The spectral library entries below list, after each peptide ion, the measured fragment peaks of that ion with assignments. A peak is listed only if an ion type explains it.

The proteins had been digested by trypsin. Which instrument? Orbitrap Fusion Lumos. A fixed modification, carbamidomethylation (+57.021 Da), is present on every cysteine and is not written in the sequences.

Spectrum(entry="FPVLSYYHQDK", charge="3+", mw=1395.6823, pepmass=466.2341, ms2=[(110.071, 197, "imm(H)"), (120.081, 999, "imm(F)"), (129.102, 130, "y1-H2O"), (130.086, 52, "y1-NH3"), (136.076, 345, "imm(Y)"), (147.112, 84, "y1"), (169.133, 648, "int(PV-CO)"), (185.165, 235, "int(VL-CO)"), (197.128, 320, "int(PV)"), (201.123, 73, "int(LS)"), (213.159, 90, "int(VL)"), (217.134, 105, "a2"), (245.128, 75, "b2"), (266.125, 85, "int(HQ)"), (301.128, 58, "int(YH)"), (372.189, 84, "y3-H2O"), (373.170, 93, "y3-NH3"), (390.197, 80, "y3"), (427.198, 64, "y6^2"), (616.304, 99, "y10-H2O^2"), (690.315, 216, "y5"), (853.381, 193, "y6"), (940.419, 197, "y7"), (1053.500, 952, "y8"), (1249.620, 320, "y10")])
Confidence: near certain